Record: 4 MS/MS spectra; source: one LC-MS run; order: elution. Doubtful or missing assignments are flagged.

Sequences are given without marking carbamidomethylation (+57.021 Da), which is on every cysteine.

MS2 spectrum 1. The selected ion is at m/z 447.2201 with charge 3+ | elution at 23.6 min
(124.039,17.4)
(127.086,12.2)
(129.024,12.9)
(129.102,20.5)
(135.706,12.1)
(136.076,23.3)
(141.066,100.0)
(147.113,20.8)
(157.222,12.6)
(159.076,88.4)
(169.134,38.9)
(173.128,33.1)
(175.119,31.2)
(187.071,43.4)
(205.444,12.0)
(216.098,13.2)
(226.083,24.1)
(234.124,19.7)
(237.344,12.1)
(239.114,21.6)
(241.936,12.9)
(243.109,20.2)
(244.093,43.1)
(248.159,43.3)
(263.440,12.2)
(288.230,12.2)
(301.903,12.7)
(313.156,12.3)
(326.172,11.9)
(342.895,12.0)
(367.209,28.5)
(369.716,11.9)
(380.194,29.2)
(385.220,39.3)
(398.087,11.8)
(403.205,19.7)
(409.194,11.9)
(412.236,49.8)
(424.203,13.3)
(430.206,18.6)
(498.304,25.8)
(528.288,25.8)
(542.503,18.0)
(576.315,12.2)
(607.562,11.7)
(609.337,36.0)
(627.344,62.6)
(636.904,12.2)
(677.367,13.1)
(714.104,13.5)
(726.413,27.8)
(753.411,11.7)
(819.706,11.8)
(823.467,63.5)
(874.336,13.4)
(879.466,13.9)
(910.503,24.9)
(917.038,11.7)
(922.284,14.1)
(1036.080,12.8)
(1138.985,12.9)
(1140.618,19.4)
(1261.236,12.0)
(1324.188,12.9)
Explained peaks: y1-H2O = 129.102, y1 = 147.113, a2 = 159.076, b2 = 187.071, y2 = 248.159, internal PVE = 326.172, y3-H2O = 367.209, internal ELH = 380.194, y3 = 385.220, y7++ = 412.236, y4 = 498.304, internal PVELH = 576.315, y5-H2O = 609.337, y5 = 627.344, y6 = 726.413, y7 = 823.467, y8 = 910.503
Sequence: GEN(deam)QSPVELHTK (60%); alternatively GENQ(deam)SPVELHTK (35%)
Source protein: Carbonic anhydrase 3 (CA3, P07451)
Neutral mass: 1338.638 Da

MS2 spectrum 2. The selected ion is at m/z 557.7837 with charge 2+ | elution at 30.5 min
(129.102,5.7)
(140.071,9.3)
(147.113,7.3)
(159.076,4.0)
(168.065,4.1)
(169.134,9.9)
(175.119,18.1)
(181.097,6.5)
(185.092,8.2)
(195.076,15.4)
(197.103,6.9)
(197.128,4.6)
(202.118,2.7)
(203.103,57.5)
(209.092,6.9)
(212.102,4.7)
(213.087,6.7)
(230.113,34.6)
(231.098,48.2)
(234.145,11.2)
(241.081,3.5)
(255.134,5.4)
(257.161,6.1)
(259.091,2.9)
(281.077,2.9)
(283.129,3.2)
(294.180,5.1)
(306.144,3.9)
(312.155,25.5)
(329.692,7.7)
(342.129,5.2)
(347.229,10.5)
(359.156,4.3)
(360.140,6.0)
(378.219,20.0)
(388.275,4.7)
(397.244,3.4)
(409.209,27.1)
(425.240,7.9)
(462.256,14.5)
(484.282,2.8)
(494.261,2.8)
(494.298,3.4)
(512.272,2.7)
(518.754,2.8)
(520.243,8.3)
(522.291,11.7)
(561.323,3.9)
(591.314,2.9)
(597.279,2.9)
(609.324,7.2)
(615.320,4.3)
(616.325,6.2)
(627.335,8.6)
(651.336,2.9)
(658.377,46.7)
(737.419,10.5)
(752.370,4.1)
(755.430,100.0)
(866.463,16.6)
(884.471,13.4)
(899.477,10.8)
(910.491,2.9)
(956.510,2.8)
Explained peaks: y1-H2O = 129.102, y1 = 147.113, internal PV-CO = 169.134, internal PV = 197.128, a2 = 203.103, b2-H2O = 213.087, b2 = 231.098, y2 = 234.145, internal Q(deam)E-H2O = 241.081, internal Q(deam)E = 259.091, internal PPV = 294.180, internal PVD = 312.155, y6++ = 329.692, b3-H2O = 342.129, y3 = 347.229, b3 = 360.140, y7++ = 378.219, internal PPVD = 409.209, internal PVDL = 425.240, y4 = 462.256, internal PVDLS = 512.272, internal PPVDL = 522.291, y5 = 561.323, internal PPVDLS = 609.324, y6 = 658.377, y7-H2O = 737.419, y7 = 755.430, y8-H2O = 866.463, y8 = 884.471
Sequence: TQ(deam)EPPVDLSK (95%)
Molecular formula: C48H79N11O19
Cleavages seen: 8 of 9
Source protein: Myosin light chain 6B (MYL6B, P14649)
Neutral mass: 1113.553 Da

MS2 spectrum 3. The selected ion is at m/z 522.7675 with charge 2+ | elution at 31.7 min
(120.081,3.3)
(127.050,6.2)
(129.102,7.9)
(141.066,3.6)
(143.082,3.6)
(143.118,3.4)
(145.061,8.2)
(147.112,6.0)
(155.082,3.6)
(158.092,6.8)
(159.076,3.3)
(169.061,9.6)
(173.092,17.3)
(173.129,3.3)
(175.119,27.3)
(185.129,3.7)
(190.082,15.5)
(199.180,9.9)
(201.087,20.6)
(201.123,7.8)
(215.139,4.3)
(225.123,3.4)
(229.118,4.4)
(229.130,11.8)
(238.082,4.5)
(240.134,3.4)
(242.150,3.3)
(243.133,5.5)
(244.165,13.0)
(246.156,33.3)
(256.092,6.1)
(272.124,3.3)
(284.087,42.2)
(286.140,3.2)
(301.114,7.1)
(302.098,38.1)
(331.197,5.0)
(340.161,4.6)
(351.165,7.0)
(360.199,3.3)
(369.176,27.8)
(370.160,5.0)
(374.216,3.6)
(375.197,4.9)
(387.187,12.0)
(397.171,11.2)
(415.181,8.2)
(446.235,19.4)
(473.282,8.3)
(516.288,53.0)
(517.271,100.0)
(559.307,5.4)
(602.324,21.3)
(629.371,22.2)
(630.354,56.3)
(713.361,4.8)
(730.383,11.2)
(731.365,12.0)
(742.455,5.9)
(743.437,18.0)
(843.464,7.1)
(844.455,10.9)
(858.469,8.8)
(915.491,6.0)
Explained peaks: internal AA = 143.082, y1-NH3 = 158.092, a2 = 159.076, b2-H2O = 169.061, internal AQ(deam)-CO = 173.092, y1 = 175.119, internal IA = 185.129, internal AQ(deam) = 201.087, internal DL-CO = 201.123, internal DL = 229.118, y2-NH3 = 229.130, y2 = 246.156, internal AAQ(deam) = 272.124, b3-H2O = 284.087, internal GDL = 286.140, b3 = 302.098, y3 = 375.197, a4 = 387.187, b4-H2O = 397.171, b4 = 415.181, y4 = 446.235, y5 = 517.271, y6 = 630.354, y7 = 743.437, y8 = 858.469, y9 = 915.491
Sequence: EGDLIAAQ(deam)AR (99%)
Molecular formula: C43H73N13O17
Cleavages seen: 9 of 9
Source protein: Prelamin-A/C (LMNA, P02545)
Neutral mass: 1043.520 Da

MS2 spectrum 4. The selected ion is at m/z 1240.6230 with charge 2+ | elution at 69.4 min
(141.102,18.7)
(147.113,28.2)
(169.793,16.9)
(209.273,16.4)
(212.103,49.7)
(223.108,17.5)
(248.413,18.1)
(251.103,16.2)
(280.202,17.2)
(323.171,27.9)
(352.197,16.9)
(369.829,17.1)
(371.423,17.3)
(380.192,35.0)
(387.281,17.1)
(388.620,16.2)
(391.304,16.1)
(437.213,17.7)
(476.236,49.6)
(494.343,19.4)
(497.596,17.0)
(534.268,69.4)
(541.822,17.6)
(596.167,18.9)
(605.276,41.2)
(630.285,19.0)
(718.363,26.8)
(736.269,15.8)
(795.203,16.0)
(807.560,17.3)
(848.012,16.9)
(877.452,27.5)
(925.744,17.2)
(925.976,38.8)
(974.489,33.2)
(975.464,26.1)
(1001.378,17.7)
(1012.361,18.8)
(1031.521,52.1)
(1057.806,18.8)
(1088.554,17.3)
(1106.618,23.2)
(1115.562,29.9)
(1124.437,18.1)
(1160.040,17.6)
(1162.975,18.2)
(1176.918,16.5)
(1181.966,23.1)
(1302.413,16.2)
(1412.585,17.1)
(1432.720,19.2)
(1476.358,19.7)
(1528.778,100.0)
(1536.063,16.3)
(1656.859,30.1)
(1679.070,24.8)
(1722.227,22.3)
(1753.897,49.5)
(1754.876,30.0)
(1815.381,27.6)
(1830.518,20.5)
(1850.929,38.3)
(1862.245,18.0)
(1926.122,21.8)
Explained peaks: y1 = 147.113, internal PGG = 212.103, a2 = 223.108, b2 = 251.103, internal PAPG = 323.171, internal PAPGG = 380.192, y4 = 476.236, y5 = 605.276, b7 = 630.285, y6 = 718.363, y16++ = 877.452, y17++ = 925.976, y19-NH3++ = 974.489, y8 = 975.464, y20++ = 1031.521, y9 = 1088.554, y22++ = 1115.562, y13 = 1528.778, y15 = 1656.859, y16 = 1753.897, y17 = 1850.929
Sequence: YSPAPGGPPGAPTELLQQ(deam)LEAEEK (45%); alternatively YSPAPGGPPGAPTELLQ(deam)QLEAEEK (45%)
Source protein: Envoplakin (EVPL, Q92817)
Neutral mass: 2479.231 Da

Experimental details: The sample material stems from Homo sapiens. Digested with trypsin. Fragmentation technique: HCD.